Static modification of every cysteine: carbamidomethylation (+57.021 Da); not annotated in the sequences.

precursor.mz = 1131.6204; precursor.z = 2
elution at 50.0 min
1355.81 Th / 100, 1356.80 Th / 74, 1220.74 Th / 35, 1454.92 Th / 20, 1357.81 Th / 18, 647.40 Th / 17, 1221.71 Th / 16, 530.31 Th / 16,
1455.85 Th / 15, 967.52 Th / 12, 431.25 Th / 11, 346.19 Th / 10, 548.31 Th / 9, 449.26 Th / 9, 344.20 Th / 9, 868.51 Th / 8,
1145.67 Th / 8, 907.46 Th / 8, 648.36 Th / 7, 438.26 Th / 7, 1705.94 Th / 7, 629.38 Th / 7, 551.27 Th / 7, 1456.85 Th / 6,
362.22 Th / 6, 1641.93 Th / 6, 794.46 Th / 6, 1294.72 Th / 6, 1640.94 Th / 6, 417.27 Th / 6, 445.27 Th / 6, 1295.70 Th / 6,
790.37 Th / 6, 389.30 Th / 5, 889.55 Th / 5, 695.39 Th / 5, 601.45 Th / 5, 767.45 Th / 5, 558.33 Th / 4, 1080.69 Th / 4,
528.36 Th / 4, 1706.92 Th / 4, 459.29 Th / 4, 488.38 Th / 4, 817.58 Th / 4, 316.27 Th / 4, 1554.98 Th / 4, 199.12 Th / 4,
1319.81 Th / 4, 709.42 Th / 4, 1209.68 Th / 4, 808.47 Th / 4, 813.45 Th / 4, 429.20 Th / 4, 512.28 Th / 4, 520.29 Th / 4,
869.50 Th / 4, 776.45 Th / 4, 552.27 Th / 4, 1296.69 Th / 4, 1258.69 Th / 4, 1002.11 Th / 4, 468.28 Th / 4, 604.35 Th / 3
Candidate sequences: {"FLPTYSVVPLGGDVSEIVLEK": "secure, 99%"}
Chemical formula: C106H168N22O32 | Monoisotopic mass: 2261.2195 Da | Precursor error: +3.0 ppm | Matched intensity: 48% | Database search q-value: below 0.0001 | Protein match: Uncharacterized protein (Nmar_1074, A9A4J2) | Organism: Nitrosopumilus maritimus
Peak annotations: 389.30 = y3 | 431.25 = a4 | 459.29 = b4 | 488.38 = y4 | 601.45 = y5 | 604.35 = b5-H2O | 709.42 = b6 | 790.37 = b7-H2O | 808.47 = b7 | 817.58 = y7 | 889.55 = b8-H2O | 907.46 = b8 | 1145.67 = y11 | 1258.69 = y12 | 1355.81 = y13 | 1356.80 = y13 M+1 | 1454.92 = y14 | 1455.85 = y14 M+1 | 1640.94 = y16 | 1641.93 = y16 M+1

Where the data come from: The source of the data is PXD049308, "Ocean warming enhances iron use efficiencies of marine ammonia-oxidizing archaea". The sample analysed here came from Nitrosopumilus maritimus SCM1. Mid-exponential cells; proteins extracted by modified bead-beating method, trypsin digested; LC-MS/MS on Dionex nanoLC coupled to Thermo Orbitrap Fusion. Conditions of this sample: strain: SCM1; material: whole cells; medium: trace metal clean medium with 1 mM ammonia. The peptides result from digestion with trypsin. The spectra were recorded on Orbitrap Fusion. Fragment tolerance: 0.5 m/z.